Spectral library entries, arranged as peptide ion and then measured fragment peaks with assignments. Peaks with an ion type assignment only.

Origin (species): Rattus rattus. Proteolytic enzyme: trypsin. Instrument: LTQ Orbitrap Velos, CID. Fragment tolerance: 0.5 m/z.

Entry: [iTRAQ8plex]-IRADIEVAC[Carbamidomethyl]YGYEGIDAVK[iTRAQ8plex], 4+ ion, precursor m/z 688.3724
451.4,983 y1
452.4,145 y1+i
502.0,69 b6²⁺
550.4,582 y2
587.0,191 b8²⁺
621.5,262 y3
622.5,47 y3+i
718.6,35 y4-H2O
736.6,529 y4
737.5,149 y4+i
748.7,265 b10²⁺
768.0,125 b11-H2O²⁺
777.2,335 b11²⁺
858.7,362 b12²⁺
906.7,77 y6
907.7,45 y6+i
923.2,485 b13²⁺
951.8,999 b14²⁺
1008.4,84 b15²⁺
1065.8,149 b16²⁺
1101.3,472 b17²⁺
Est. probability: 0.99

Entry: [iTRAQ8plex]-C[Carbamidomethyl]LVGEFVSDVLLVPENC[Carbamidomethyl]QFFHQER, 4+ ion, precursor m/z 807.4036
465.3,35 b1
569.3,83 y4
578.5,69 b2
656.5,381 b9²⁺
677.5,131 b3
705.9,344 b10²⁺
746.6,999 y11²⁺
762.7,314 b11²⁺
819.3,315 b12²⁺
852.7,636 y13²⁺
863.5,271 y6 or b5
868.8,265 b13²⁺
909.3,567 y14²⁺
1010.6,78 b6
1011.6,31 b6+i
1059.8,146 y17²⁺
1311.6,91 b9
1312.6,30 b9+i
Est. probability: 0.99

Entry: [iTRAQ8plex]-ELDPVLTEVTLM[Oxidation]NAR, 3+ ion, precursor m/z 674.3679
246.2,49 y2
360.3,215 y3
429.9,86 b5²⁺
434.3,64 b1
490.2,33 y4-NH3
507.2,587 y4
508.2,167 y4+i
517.0,37 y9-H2O²⁺
526.0,70 y9²⁺
527.9,586 b7-H2O²⁺
536.9,183 b7²⁺
547.3,98 b2
582.5,61 y10²⁺
592.5,931 b8-H2O²⁺
601.4,185 b8²⁺
620.3,570 y5
621.3,144 y5+i
642.0,75 b9-H2O²⁺
644.4,38 b3-H2O
692.5,442 b10-H2O²⁺
701.6,429 b10²⁺
704.4,78 y6-NH3
721.4,999 y6
722.4,252 y6+i
748.9,270 b11-H2O²⁺
759.5,61 b4
803.5,74 y7-NH3
804.5,34 y7-NH3+i
820.5,563 y7
821.5,173 y7+i
831.6,165 b12²⁺
858.5,722 b5
859.5,164 b5+i
924.2,244 b14²⁺
932.5,50 y8-NH3
949.5,127 y8
950.5,50 y8+i
971.6,427 b6
972.7,144 b6+i
1033.6,53 y9-NH3
1050.5,112 y9
1051.5,49 y9+i
1054.7,61 b7-H2O
1072.7,80 b7
1073.6,36 b7+i
1201.7,127 b8
1202.7,57 b8+i
1300.7,40 b9
Est. probability: 0.99